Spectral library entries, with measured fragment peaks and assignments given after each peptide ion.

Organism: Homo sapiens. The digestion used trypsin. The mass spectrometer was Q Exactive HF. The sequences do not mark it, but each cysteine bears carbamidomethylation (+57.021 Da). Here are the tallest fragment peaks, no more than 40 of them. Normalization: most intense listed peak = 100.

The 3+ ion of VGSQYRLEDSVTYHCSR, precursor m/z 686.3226
157.097 | 10 <b2>
160.043 | 9
175.118 | 8 <y1>
178.053 | 100
183.149 | 22
210.025 | 72
211.026 | 8
211.143 | 10
212.020 | 25
246.078 | 13
280.124 | 9 <y4^2+>
412.178 | 9 <y6^2+>
412.673 | 8
422.180 | 28 <y3>
431.086 | 8
439.101 | 10
441.101 | 10
473.092 | 7
505.226 | 7 <y8^2+>
549.284 | 13
559.240 | 70 <y4>
579.796 | 8
580.299 | 10
630.308 | 35
722.305 | 48 <y5>
761.385 | 48
823.350 | 76 <y6>
843.381 | 10 <y13^2+>
951.437 | 11
979.442 | 29 <y16^2+>
1000.504 | 13
1009.446 | 10 <y8>
1030.492 | 28 <b9-H2O>
1032.519 | 7
1048.501 | 27 <b9>
1135.535 | 12 <b10>
1136.521 | 10
1162.566 | 50
1163.552 | 21
1234.602 | 9 <b11>
Reliability: 99%